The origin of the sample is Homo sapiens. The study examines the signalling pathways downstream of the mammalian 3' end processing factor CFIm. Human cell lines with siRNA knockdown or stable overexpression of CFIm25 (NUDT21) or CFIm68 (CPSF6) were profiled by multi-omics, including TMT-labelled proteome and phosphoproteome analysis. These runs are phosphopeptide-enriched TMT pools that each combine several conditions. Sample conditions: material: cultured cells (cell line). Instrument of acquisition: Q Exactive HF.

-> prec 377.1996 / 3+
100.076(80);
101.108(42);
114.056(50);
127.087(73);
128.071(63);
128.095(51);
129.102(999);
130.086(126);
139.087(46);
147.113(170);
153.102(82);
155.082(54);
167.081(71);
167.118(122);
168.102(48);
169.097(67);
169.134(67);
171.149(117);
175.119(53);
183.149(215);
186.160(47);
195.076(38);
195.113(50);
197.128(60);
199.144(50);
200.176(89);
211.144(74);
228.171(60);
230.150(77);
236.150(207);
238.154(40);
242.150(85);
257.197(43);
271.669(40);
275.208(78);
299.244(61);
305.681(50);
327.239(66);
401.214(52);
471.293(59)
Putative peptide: unassigned